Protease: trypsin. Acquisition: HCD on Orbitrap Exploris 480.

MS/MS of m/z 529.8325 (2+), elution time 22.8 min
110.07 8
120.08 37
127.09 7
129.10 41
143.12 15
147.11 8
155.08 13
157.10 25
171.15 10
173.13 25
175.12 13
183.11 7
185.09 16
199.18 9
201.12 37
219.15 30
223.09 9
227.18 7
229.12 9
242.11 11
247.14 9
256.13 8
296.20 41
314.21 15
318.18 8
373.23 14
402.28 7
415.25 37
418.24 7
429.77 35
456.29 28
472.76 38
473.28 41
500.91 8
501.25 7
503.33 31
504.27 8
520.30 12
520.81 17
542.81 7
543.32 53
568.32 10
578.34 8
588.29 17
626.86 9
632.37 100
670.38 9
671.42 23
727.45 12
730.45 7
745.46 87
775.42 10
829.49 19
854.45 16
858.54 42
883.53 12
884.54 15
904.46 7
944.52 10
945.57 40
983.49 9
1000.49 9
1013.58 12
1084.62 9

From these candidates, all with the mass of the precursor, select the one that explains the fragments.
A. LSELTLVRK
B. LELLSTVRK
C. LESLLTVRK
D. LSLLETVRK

LSLLETVRK, listed as D. Matches among the b and y ions: 7 for A, 5 for B, 5 for C and 12 for D.

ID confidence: secure
What each peak is: {"147.11": "y1", "402.28": "y3", "503.33": "y4", "632.37": "y5", "745.46": "y6", "373.23": "y6^2+", "858.54": "y7", "429.77": "y7^2+", "945.57": "y8", "473.28": "y8^2+", "201.12": "b2", "314.21": "b3", "129.10": "y1-18", "727.45": "y6-18", "183.11": "b2-18", "296.20": "b3-18", "173.13": "a2", "199.18": "int. LL-28", "227.18": "int. LL"}
Probably mixed in: SPGICFESAQHLNGK (3+), giving b2 185.09, b3 242.11, y3 318.18, y5 568.32, y8 854.45, y9 983.49